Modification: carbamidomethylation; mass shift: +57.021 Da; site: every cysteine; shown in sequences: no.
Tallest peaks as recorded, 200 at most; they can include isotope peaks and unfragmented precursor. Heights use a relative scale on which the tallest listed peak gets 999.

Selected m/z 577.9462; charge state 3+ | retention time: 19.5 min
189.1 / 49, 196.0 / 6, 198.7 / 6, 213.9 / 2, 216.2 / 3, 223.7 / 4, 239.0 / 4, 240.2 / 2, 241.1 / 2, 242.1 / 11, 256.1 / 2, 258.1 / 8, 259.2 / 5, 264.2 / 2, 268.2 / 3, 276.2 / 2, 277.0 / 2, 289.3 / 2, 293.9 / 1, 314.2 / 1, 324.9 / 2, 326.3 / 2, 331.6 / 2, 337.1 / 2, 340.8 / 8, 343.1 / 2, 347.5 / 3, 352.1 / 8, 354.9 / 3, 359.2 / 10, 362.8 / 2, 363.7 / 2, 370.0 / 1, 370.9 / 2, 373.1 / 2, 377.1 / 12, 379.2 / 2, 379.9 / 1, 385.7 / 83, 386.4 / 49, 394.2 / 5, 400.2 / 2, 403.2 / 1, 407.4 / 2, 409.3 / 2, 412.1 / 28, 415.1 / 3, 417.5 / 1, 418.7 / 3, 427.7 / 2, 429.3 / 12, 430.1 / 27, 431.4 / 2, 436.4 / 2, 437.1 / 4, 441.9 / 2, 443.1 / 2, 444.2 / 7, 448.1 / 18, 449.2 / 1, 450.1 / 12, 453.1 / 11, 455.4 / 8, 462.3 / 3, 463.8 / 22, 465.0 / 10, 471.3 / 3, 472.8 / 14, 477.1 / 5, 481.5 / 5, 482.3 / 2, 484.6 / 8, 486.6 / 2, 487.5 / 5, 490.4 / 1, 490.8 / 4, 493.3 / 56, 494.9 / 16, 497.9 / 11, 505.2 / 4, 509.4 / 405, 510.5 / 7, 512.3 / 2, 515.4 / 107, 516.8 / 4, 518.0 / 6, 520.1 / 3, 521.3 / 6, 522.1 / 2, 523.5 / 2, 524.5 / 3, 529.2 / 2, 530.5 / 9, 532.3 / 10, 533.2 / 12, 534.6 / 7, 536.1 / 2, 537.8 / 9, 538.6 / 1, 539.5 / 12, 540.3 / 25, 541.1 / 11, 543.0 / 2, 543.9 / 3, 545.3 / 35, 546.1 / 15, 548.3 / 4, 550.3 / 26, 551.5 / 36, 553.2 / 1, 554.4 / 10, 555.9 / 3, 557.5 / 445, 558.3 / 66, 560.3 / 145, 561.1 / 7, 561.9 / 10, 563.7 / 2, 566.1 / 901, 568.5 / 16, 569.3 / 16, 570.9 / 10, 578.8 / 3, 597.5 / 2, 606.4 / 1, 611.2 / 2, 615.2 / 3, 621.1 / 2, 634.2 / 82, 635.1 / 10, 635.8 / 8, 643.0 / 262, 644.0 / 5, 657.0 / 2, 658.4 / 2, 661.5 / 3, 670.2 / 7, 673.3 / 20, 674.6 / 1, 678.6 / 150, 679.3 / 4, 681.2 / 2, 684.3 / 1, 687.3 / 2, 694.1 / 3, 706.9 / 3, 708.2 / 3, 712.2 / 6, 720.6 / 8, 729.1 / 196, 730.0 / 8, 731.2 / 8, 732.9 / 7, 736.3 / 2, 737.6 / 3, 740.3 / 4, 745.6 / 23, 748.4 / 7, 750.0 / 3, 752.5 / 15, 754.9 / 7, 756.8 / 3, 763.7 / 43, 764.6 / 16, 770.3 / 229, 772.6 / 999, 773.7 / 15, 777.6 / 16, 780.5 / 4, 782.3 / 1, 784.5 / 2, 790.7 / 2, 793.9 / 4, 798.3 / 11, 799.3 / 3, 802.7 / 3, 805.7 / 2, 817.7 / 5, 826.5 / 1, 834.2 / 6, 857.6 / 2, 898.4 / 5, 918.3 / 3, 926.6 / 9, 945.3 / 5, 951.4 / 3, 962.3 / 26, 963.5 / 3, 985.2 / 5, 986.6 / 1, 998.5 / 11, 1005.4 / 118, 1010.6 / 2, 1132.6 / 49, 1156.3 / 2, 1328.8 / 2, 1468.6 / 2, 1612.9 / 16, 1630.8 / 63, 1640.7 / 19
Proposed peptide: TSSTAQGNSKPPNNNSK
P(correct): 0.99
Modified residues: none
Formula: C68H114N24O29
Calculated monoisotopic mass: 1730.8184 Da
Mass error: -0.9 ppm
Intensity explained: 49%
Protein: Uncharacterized protein (AVEN_10361_1, A0A8X6T7G4)
Protein's organism: Nephila pilipes
Order not shown by the fragments: Q6-G7, S9-K10, P11-K17
Labelled peaks: 770.3: y7, 385.7: y7^2, 493.3: y9^2, 550.3: y10^2, 643.0: y12^2, 678.6: y13^2, 729.1: y14^2, 772.6: y15^2, 515.4: y15^3, 1630.8: y16, 189.1: b2, 962.3: b10, 509.4: y15-18^3, 430.1: b5-18, 634.2: y12-17^2 or y12-18^2

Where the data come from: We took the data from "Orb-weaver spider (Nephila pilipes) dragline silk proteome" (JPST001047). The origin of the sample is Nephila pilipes. Conditions of this sample: material: dragline silk. Enzymatic digestion was performed using trypsin. Which instrument? LTQ Orbitrap. Fragments were measured at unit resolution, so match them within 0.5 m/z.